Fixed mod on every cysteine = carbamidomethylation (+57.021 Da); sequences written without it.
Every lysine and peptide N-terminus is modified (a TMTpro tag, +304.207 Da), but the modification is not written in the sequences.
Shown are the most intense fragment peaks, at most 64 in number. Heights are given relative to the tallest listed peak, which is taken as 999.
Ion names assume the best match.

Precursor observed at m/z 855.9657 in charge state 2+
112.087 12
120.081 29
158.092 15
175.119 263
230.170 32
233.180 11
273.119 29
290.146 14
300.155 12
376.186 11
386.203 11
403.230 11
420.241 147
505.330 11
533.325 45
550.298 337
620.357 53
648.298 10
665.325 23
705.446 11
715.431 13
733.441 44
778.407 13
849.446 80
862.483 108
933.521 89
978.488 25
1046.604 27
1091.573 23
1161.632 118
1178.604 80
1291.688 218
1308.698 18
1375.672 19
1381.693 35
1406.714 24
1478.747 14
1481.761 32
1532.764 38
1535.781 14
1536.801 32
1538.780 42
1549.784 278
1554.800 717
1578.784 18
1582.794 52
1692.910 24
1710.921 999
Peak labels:
R-NH3 immonium 112.087
F immonium 120.081
y1-NH3 158.092
y1 175.119
y2-NH3 273.119
y2 290.146
int(ALD) 300.155
int(LDF) 376.186
y3-NH3 386.203
y3 403.230
b1 420.241
a2 505.330
b2 533.325
y4 550.298
b3 620.357
y5-NH3 648.298
y5 665.325
a4 705.446
b4-H2O 715.431
b4 733.441
y6 778.407
y7 849.446
b5 862.483
b6 933.521
y8 978.488
b7 1046.604
y9 1091.573
b8 1161.632
y10 1178.604
y11 1291.688
b9 1308.698
b11 1536.801
precursor 1710.921
Match: DISIEALDFIDR [99%]
Share of listed intensity explained: 68% | Bond coverage: 11 of 11 | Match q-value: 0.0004 | Source protein: Titin (TTN, A0A9F5I8Y1) | Location: 30767-30778 | Neutral mass: 1709.917 Da

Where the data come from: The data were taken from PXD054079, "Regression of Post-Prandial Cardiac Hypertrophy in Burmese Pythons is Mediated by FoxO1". Taxon: Python bivittatus. Sample details: material: heart ventricle tissue; mixed: pooled feeding timepoints (TMT multiplex). Enzymatic digestion was performed using trypsin. The measurements were made on Q Exactive HF-X. Charge deconvolution was applied to those fragments whose charge was readable.